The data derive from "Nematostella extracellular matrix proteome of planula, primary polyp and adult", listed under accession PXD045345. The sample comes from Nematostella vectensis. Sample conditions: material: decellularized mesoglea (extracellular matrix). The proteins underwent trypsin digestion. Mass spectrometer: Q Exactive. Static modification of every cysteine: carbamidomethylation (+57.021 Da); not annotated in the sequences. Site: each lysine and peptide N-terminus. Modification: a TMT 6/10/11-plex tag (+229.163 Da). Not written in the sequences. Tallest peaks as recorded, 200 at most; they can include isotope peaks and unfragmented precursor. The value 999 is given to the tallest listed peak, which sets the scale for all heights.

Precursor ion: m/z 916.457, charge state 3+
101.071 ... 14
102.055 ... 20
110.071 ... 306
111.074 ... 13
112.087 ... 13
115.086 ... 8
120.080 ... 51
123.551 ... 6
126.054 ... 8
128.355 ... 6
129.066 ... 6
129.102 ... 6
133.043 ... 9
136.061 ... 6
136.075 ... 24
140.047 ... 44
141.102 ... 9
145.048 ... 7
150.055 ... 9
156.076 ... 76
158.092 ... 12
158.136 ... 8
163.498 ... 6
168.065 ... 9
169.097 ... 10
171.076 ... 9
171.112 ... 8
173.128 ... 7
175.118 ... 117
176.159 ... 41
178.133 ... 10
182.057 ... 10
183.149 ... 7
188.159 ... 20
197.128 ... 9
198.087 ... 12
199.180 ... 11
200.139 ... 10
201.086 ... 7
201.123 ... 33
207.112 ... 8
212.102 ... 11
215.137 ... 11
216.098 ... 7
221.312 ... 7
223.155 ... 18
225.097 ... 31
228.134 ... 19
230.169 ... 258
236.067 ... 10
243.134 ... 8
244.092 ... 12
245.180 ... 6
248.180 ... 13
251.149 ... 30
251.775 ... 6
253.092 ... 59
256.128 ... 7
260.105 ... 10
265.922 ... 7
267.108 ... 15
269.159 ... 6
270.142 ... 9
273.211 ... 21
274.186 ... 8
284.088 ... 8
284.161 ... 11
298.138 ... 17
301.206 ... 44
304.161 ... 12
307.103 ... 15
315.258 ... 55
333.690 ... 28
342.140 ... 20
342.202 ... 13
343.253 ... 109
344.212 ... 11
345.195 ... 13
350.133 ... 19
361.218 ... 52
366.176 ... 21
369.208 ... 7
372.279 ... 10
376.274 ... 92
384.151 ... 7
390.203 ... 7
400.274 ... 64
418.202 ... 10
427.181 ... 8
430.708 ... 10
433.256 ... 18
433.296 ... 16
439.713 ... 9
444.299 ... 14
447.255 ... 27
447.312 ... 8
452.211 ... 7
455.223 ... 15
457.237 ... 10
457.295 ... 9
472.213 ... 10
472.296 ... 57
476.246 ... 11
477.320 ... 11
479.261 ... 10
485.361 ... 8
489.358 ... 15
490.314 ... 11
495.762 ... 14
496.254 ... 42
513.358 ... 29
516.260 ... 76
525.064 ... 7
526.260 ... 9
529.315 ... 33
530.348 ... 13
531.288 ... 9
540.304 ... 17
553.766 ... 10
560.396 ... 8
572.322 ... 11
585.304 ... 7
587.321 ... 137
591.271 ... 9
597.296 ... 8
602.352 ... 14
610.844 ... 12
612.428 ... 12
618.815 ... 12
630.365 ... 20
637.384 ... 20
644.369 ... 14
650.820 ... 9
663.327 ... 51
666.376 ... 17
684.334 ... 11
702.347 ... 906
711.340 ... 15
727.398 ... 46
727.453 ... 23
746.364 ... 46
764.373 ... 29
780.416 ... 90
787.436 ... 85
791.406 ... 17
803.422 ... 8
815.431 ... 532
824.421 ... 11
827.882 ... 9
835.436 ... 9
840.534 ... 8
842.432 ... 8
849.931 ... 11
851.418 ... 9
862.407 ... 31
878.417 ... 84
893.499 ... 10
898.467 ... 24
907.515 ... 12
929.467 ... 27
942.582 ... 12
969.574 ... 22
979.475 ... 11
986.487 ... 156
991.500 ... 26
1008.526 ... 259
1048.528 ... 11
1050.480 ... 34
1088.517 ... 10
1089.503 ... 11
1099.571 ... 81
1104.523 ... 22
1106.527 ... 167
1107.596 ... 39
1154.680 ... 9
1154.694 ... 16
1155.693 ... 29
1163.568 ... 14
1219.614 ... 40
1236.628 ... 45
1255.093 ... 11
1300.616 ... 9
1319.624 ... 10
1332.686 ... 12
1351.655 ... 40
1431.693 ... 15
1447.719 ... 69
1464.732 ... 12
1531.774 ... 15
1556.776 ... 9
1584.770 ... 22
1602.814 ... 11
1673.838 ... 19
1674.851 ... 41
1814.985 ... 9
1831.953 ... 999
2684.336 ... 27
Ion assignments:
- 175.118: y1
- 304.161: y2
- 418.202: y3
- 531.288: y4
- 644.369: y5
- 791.406: y6
- 1050.480: y9
- 1163.568: y10
- 1300.616: y11
- 650.820: y11++
- 344.212: b1
- 516.260: b3
- 663.327: b4
- 764.373: b5
- 878.417: b6
- 991.500: b7
- 1106.527: b8
- 1219.614: b9
- 1332.686: b10
- 1447.719: b11
- 1584.770: b12
- 158.092: y1-NH3
- 842.432: y7-CH4SO
- 929.467: y8-CH4SO
- 986.487: y9-CH4SO
- 1099.571: y10-CH4SO
- 1236.628: y11-CH4SO
- 618.815: y11-CH4SO++
- 1351.655: y12-CH4SO
- 1464.732: y13-CH4SO
- 746.364: b5-H2O
- 1088.517: b8-H2O
- 1089.503: b8-NH3
- 1556.776: a12
- 102.055: imm. E
- 110.071: imm. H
- 112.087: imm. R-NH3
- 120.080: imm. F
- 230.169: tag ion
- 111.074: imm. H M+1
Candidate: NGDFTNLDLIDHLGSDM(ox)LLNER
Certainty: confident
Modified residues: oxidation on M17 | Molecular formula: C114[13C]4H188N31[15N]O41S | Theoretical neutral mass: 2746.3435 Da | Cleavages seen: 18 of 21 | From protein: Nuclear pore complex protein Nup85 (NEMVEDRAFT_v1g30774, A7RUI7) | Observed mass: 2746.349 Da